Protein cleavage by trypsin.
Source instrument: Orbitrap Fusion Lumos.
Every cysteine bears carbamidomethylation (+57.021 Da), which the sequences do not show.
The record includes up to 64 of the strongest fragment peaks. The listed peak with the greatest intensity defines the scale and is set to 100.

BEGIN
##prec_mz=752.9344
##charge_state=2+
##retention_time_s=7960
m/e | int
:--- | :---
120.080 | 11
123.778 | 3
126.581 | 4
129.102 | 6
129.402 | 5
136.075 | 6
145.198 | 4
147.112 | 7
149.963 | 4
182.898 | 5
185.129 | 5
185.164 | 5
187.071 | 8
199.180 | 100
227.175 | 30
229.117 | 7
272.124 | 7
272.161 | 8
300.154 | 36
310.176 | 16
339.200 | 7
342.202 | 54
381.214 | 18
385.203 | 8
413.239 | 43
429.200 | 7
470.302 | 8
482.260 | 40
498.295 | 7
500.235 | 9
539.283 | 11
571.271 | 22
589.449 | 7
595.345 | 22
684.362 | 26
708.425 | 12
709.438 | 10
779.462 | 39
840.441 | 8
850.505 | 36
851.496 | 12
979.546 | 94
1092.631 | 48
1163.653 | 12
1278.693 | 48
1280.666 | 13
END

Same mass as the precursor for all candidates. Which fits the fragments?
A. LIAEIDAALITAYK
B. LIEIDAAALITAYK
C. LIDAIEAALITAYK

The answer is C. Number of matched b and y ions: 10 for A, 10 for B and 15 for C.

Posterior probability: 99%
Labelled peaks: a2 = 199.180, y9 = 979.546, b3 = 342.202, y12 = 1278.693, y10 = 1092.631, b4 = 413.239, y4 = 482.260, y7 = 779.462, y8 = 850.505, int IDA = 300.154, b2 = 227.175, y5 = 595.345, y3 = 381.214, y2 = 310.176, y11 = 1163.653, y6 = 708.425, int DA = 187.071, int DAIE = 429.200, int EAA = 272.124, int ID = 229.117, y1 = 147.112, immonium Y = 136.075, y1-H2O = 129.102, int AI = 185.129